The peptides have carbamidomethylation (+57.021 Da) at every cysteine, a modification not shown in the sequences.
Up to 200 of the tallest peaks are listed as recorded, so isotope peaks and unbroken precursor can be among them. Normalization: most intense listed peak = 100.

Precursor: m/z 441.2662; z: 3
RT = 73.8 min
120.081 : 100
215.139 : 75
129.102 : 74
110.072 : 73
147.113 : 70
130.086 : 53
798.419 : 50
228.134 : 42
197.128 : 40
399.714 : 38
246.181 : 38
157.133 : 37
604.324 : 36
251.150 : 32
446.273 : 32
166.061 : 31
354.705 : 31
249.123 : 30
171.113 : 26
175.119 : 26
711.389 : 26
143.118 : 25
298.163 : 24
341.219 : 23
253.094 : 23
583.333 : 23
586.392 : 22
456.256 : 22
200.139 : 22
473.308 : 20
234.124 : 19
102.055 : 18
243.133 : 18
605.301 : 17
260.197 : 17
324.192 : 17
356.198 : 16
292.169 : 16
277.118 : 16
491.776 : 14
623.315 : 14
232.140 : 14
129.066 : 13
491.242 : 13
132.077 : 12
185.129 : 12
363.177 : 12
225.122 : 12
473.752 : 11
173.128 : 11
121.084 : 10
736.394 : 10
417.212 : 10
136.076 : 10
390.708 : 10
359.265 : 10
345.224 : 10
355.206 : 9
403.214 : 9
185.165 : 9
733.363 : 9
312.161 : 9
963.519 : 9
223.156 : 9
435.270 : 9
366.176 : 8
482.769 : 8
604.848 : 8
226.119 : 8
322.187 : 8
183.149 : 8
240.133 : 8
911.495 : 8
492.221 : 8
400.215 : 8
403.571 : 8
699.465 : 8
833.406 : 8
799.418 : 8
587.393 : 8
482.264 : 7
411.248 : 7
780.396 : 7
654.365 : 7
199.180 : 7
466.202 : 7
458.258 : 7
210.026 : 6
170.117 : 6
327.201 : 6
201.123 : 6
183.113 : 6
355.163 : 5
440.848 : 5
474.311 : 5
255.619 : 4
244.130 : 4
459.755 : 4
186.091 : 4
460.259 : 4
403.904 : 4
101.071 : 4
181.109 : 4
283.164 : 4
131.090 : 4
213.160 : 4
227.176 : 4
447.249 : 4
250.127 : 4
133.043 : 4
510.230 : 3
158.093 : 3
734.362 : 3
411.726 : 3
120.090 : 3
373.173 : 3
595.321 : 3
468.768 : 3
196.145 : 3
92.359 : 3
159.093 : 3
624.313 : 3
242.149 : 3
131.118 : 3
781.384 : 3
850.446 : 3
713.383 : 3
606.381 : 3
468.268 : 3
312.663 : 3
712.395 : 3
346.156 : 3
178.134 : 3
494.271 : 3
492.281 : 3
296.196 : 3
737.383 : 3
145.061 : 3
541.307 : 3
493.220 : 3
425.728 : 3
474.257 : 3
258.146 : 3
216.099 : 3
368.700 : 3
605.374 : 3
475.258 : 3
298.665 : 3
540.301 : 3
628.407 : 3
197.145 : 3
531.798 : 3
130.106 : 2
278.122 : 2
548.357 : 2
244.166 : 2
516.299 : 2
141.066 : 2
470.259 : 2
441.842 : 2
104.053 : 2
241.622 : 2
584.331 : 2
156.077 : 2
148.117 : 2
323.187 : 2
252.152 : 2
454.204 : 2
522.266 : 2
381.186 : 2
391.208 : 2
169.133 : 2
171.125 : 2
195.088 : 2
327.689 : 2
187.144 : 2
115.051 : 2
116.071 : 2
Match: IHDKEILNIVK
Conf.: 0.99
Theoretical neutral mass: 1320.7765 Da; Bond coverage: 10 of 10; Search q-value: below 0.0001; Observed mass: 1320.777 Da
Marked peaks:
147.113,y_1
246.181,y_2
359.265,y_3
473.308,y_4
586.392,y_5
604.848,y_10^2
403.571,y_10^3
251.150,b_2
366.176,b_3
494.271,b_4
623.315,b_5
312.161,b_5^2
736.394,b_6
368.700,b_6^2
963.519,b_8
482.264,b_8^2
129.102,y_1-18
130.086,y_1-17
605.301,b_5-18
473.752,b_8-17^2
223.156,a_2
595.321,a_5
327.201,internal-NIV
341.219,internal-ILN
355.163,internal-DKE-18
373.173,internal-DKE
381.186,internal-HDK
470.259,internal-EILN
510.230,internal-HDKE
102.055,E immonium
110.072,H immonium
130.106,y_1-18 M+1
131.090,y_1-17 M+1
148.117,y_1 M+1
252.152,b_2 M+1
312.663,b_5^2 M+1
403.904,y_10^3 M+1
474.257,b_8-17^2 M+1
474.311,y_4 M+1
482.769,b_8^2 M+1
587.393,y_5 M+1
624.313,b_5 M+1
Apparently also in the isolation window: FELQMGR/2 at m/z 440.72, with y_1 175.119, y_2 232.140, b_2 277.118, y_3 363.177, y_4 491.242, y_5 604.324, y_6 733.363

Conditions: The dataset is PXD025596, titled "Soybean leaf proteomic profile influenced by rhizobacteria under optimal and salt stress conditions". The material is from Glycine max. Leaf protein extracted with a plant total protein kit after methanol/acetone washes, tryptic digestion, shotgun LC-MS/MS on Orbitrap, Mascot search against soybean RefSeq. Sample details: material: leaf; setting: growth chamber, vermiculite; time: 28 days after planting. enzyme=trypsin. MS/MS acquired on Q Exactive HF.